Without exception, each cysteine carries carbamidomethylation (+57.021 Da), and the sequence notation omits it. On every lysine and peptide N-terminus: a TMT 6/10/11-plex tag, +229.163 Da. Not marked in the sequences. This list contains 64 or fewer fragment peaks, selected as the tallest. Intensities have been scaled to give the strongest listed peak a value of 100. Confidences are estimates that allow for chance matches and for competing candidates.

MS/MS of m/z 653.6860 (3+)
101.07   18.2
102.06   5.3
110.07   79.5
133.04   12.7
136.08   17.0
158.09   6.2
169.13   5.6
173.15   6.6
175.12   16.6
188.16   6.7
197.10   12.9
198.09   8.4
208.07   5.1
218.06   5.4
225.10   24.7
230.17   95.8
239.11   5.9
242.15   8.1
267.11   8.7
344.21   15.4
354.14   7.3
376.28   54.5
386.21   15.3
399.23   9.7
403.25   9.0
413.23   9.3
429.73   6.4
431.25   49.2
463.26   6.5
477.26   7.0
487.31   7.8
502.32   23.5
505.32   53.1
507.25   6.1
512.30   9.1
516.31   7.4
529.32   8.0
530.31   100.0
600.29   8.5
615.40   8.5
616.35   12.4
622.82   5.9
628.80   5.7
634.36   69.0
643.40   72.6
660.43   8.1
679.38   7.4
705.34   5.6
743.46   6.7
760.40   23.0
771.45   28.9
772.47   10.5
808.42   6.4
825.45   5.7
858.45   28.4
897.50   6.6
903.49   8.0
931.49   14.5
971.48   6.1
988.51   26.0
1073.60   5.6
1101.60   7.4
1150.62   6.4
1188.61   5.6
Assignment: NSVLQCGISHEEK (0.99)
Theoretical neutral mass: 1958.0297 Da | Mass error: +3.3 ppm | Share of listed intensity explained: 80% | Bond coverage: 12 of 12 | From protein: AMP deaminase 1 (Ampd1, Q3V1D3) | Organism: Mus musculus | Residues whose order the peaks leave open: none
Matched peaks: 376.28 [y1]; 505.32 [y2]; 634.36 [y3]; 386.21 [y4 2+]; 858.45 [y5]; 429.73 [y5 2+]; 808.42 [y12 2+]; 344.21 [b1]; 431.25 [b2]; 530.31 [b3]; 643.40 [b4]; 771.45 [b5]; 931.49 [b6]; 988.51 [b7]; 1101.60 [b8]; 487.31 [y2-H2O]; 616.35 [y3-H2O]; 512.30 [b3-H2O]; 971.48 [b7-NH3]; 403.25 [a2]; 502.32 [a3]; 615.40 [a4]; 743.46 [a5]; 903.49 [a6]; 1073.60 [a8]; 197.10 [int. SH-CO]; 218.06 [int. CG]; 225.10 [int. SH]; 239.11 [int. HE-CO]; 242.15 [int. LQ]; 267.11 [int. HE]; 354.14 [int. SHE]; 101.07 [immonium Q]; 102.06 [immonium E]; 110.07 [immonium H]; 133.04 [immonium C(cam)]; 230.17 [cleaved tag]

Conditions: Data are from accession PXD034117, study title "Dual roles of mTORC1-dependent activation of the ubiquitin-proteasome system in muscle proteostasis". Material from Mus musculus was analysed. The sample: material: skeletal muscle. Protease: trypsin. Acquisition was done on Q Exactive HF.